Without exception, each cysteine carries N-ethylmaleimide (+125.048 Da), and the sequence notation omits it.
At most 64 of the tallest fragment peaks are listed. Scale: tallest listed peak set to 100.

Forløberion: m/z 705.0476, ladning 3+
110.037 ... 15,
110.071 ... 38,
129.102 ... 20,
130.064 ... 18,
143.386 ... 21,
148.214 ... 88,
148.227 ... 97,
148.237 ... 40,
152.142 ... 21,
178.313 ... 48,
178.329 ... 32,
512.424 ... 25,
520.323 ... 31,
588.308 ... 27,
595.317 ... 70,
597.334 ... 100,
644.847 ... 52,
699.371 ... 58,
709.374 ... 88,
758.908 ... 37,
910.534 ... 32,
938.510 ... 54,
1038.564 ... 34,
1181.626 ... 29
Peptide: WRQPALSVHNVEVPGPAQK
Conf.: 0.90
Other candidates: none close
Elemental formula: C95H149N29O26
Theoretical neutral mass: 2112.1229 Da
Explained intensity: 54%
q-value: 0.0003
Observed mass: 2112.121 Da
Order taken from the database: W1-V8, P14-K19
Ion assignments: {"y6": 597.334, "b12^2": 709.374, "b10^2": 595.317, "precursor-NH3^3": 699.371, "b8": 938.510, "b11^2": 644.847, "Imm-H": 110.071, "b13^2": 758.908, "y10": 1038.564, "y11^2": 588.308, "y1-H2O": 129.102}

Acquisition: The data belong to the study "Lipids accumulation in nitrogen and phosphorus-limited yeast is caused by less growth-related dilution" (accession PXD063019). The study covers Yarrowia lipolytica and Rhodotorula toruloides. The sample: strain: IFO0880; material: cells; method: label-free data-dependent acquisition, Orbitrap Fusion Lumos. Digest: trypsin. Spectra were acquired by HCD fragmentation.